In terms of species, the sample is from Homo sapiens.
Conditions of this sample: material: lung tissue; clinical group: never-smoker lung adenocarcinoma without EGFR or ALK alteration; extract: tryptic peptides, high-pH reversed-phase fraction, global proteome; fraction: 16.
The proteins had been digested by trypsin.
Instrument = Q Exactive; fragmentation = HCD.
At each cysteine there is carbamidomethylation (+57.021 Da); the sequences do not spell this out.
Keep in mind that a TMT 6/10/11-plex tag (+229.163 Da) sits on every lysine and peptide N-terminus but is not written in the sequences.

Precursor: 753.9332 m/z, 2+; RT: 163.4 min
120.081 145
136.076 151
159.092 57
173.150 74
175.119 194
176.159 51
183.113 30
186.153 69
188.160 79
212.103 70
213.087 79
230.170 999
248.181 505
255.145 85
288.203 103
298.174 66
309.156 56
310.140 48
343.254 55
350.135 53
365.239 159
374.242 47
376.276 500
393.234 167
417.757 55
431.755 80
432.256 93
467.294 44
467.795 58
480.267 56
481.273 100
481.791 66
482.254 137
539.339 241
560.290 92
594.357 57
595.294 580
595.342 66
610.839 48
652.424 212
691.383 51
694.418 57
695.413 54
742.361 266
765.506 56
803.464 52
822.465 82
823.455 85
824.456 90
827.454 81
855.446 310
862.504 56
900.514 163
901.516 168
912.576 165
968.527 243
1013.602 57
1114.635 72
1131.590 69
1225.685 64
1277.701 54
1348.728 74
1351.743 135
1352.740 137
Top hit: YSDFLLYK
P(correct): 99%
Alternative assignments: none
Mods: only the fixed ones; Molecular formula: C68[13C]8H113N11[15N]2O18; Mass error: -1.1 ppm; Matched intensity: 54%; Backbone bonds with an ion: 7 of 7; Protein: Cathepsin B (CTSB, P07858); Termini: one end was not made by the enzyme; Order not shown by the fragments: none
Annotation:
120.081 145 F immonium
136.076 151 Y immonium
159.092 57 n/a
173.150 74 n/a
175.119 194 n/a
176.159 51 n/a
183.113 30 n/a
186.153 69 n/a
188.160 79 n/a
212.103 70 n/a
213.087 79 n/a
230.170 999 cleaved tag
248.181 505 n/a
255.145 85 n/a
288.203 103 n/a
298.174 66 n/a
309.156 56 n/a
310.140 48 n/a
343.254 55 n/a
350.135 53 SDF internal
365.239 159 a1
374.242 47 FLL internal
376.276 500 y1
393.234 167 b1
417.757 55 n/a
431.755 80 n/a
432.256 93 n/a
467.294 44 n/a
467.795 58 n/a
480.267 56 b2
481.273 100 n/a
481.791 66 n/a
482.254 137 n/a
539.339 241 y2
560.290 92 n/a
594.357 57 n/a
595.294 580 b3
595.342 66 n/a
610.839 48 n/a
652.424 212 y3
691.383 51 n/a
694.418 57 n/a
695.413 54 n/a
742.361 266 b4
765.506 56 y4
803.464 52 n/a
822.465 82 n/a
823.455 85 n/a
824.456 90 n/a
827.454 81 a5
855.446 310 b5
862.504 56 n/a
900.514 163 n/a
901.516 168 n/a
912.576 165 y5
968.527 243 b6
1013.602 57 n/a
1114.635 72 y7
1131.590 69 b7
1225.685 64 n/a
1277.701 54 n/a
1348.728 74 n/a
1351.743 135 n/a
1352.740 137 n/a